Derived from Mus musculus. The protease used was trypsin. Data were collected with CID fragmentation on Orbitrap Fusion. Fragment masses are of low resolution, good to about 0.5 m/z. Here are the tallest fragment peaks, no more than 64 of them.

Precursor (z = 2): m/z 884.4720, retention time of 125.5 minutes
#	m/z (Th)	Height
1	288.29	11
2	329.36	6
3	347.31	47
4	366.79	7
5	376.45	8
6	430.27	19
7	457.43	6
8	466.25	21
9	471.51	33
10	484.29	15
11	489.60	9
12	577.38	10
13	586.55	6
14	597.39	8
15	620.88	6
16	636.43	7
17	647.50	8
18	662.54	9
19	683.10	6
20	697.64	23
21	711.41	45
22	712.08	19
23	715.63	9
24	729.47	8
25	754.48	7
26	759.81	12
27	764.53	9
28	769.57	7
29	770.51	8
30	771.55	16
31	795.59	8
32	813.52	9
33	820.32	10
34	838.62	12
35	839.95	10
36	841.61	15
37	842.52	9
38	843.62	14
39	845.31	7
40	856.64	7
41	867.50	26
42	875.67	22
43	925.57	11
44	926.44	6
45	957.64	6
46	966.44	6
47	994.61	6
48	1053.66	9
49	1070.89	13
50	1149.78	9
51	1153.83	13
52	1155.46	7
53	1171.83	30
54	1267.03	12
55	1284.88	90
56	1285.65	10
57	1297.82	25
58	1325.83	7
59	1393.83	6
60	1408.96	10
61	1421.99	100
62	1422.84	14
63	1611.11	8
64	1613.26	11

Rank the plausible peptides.
[TMT6plex]-IQPFQNLTLHPAC[Carbamidomethyl]
Probability correct: 99%

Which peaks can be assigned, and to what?
347.31: y3, 484.29: y4, 597.39: y5, 925.57: y8, 1053.66: y9, 1297.82: y11, 471.51: b2, 715.63: b4, 843.62: b5, 957.64: b6, 1070.89: b7, 1171.83: b8, 1284.88: b9, 1421.99: b10, 711.41: b10(2+), 795.59: b12(2+), 329.36: y3-H2O, 466.25: y4-H2O, 697.64: b4-H2O, 1153.83: b8-H2O, 875.67: precursor-H2O(2+), 926.44: y8+i, 1422.84: b10+i